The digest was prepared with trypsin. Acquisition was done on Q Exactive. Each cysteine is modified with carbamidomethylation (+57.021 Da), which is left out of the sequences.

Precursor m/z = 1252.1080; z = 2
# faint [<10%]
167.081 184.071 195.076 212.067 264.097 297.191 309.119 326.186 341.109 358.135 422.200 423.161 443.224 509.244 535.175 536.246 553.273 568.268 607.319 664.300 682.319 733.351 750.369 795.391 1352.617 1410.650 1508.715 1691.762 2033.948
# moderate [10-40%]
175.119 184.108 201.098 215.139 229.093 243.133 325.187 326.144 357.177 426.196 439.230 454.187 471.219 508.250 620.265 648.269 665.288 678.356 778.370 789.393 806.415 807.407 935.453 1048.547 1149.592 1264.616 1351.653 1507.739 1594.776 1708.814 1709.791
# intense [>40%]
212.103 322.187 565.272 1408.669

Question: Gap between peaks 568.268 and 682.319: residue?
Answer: The residue mass of asparagine (N) is 114.043, which matches the gap of 114.051.

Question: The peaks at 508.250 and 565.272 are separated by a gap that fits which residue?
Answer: Spacing 57.022 -> glycine (G), residue mass 57.021.

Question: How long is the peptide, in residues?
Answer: 23 amino acid residues.

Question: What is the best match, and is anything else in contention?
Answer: IENNPNINSVGSDTLEQIGGEFR [99%]

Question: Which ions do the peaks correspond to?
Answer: 175.119 -> y1, 184.108 -> internal NP-CO, 201.098 -> internal NN-CO, 212.103 -> internal NP, 215.139 -> a2, 229.093 -> internal NN, 243.133 -> b2, 322.187 -> y2, 325.187 -> internal PNI, 326.144 -> internal NNP, 357.177 -> b3, 358.135 -> internal ENN, 439.230 -> internal NPNI, 443.224 -> a4, 471.219 -> b4, 508.250 -> y4, 565.272 -> y5, 568.268 -> b5, 664.300 -> b6-H2O, 665.288 -> b6-NH3, 678.356 -> y6, 682.319 -> b6, 778.370 -> b7-NH3, 789.393 -> y7-NH3, 806.415 -> y7, 935.453 -> y8, 1048.547 -> y9, 1149.592 -> y10, 1264.616 -> y11, 1351.653 -> y12, 1408.669 -> y13, 1507.739 -> y14, 1594.776 -> y15, 1708.814 -> y16

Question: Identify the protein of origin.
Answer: Clock-controlled gene-15 (ccg-15, Q1K6S6), residues 76 to 98.